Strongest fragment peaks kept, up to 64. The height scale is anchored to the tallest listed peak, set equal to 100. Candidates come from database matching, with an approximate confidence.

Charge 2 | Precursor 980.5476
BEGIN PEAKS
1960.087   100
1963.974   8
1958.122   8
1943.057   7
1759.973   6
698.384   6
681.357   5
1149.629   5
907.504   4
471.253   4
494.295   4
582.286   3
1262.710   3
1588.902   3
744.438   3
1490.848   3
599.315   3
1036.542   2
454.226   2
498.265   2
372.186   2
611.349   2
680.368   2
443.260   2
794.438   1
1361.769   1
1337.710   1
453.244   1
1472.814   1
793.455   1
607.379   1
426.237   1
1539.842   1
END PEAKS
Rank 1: SIGNVQVLLEYHIAYLK
Reliability: 0.99
Lower-ranked matches: nothing close
Mods: none; Theoretical neutral mass: 1959.0829 Da; Error: -1.2 ppm; Intensity explained: 83%; Cleavages seen: 11 of 16; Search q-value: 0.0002; Neutral mass: 1959.081 Da
Explained peaks: b4 at 372.19, a5 at 443.26, b5-H2O at 453.24, b5-NH3 at 454.23, b5 at 471.25, y4 at 494.30, b6-NH3 at 582.29, b6 at 599.32, y5 at 607.38, b7-H2O at 680.37, b7-NH3 at 681.36, b7 at 698.38, y6 at 744.44, b8-H2O at 793.46, b8-NH3 at 794.44, y7 at 907.50, y8 at 1036.54, y9 at 1149.63, y10 at 1262.71, y11 at 1361.77, y12-NH3 at 1472.81, y13 at 1588.90, y15 at 1759.97, precursor at 1960.09

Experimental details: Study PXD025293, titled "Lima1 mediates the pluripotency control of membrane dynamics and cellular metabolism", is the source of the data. Origin (species): Mus musculus. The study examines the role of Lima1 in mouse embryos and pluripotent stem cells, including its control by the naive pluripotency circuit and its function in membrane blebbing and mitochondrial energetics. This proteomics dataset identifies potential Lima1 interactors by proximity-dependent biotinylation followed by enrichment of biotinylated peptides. The proteins had been digested by trypsin. Note that the instrument was timsTOF Pro. Fragment m/z values are singly charged equivalents where a charge could be assigned, and as recorded otherwise.